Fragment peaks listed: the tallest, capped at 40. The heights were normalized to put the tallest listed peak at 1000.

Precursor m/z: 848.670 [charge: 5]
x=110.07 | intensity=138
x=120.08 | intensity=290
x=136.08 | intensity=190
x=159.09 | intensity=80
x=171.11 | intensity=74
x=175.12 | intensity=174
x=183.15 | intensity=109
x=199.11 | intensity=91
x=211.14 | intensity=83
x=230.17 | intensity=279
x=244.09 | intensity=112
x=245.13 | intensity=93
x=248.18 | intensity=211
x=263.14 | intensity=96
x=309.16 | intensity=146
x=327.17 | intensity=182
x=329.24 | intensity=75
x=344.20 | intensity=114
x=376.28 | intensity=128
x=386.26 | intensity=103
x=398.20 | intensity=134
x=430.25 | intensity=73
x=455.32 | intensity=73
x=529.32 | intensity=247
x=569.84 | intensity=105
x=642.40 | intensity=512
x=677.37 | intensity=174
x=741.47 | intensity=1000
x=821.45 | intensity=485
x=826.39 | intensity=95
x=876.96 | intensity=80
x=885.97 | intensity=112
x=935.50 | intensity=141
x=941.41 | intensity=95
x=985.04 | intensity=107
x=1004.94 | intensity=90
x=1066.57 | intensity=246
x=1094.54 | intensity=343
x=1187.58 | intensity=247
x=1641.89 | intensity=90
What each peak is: 175.12 -> y_1; 677.37 -> y_5; 1187.58 -> y_10; 1641.89 -> y_12; 821.45 -> y_12 2+; 885.97 -> y_13 2+; 935.50 -> y_14 2+; 985.04 -> y_15 2+; 1066.57 -> y_16 2+; 430.25 -> b_2; 529.32 -> b_3; 642.40 -> b_4; 741.47 -> b_5; 876.96 -> y_13-H2O 2+; 171.11 -> internal-AV; 183.15 -> internal-PL-CO; 199.11 -> internal-PT; 211.14 -> internal-PL; 244.09 -> internal-DQ; 263.14 -> internal-VY; 309.16 -> internal-PTQ-H2O; 327.17 -> internal-PTQ; 398.20 -> internal-PTQA; 455.32 -> internal-PK(+229.16); 120.08 -> imm F; 136.08 -> imm Y; 230.17 -> intact tag
Best match: (+229.16)-EAVLVPTQAVTPLAGANFVYVVEPK(+229.16)PNSPDQFQVR [very likely, 90%]
Modifications: a TMT 6/10/11-plex tag on the N-terminus and a TMT 6/10/11-plex tag on K25
Chemical formula: C189[13C]8H310N46[15N]2O55
Calculated monoisotopic mass: 4238.3145 Da
Matched intensity: 77%
Bond coverage: 12 of 34
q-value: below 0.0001
Precursor neutral mass: 4238.314 Da

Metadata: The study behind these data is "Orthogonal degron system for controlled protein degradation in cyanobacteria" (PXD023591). The specimen is from Synechococcus elongatus PCC 7942 = FACHB-805. The sample: strain: PCC 7942; method: TMT labelling, nanoLC-MS/MS Q Exactive HF-X, HCD DDA; mixed conditions: uninduced, 2 h induced, 4 h induced degron system (3 replicates each). Proteins were subjected to digestion with trypsin.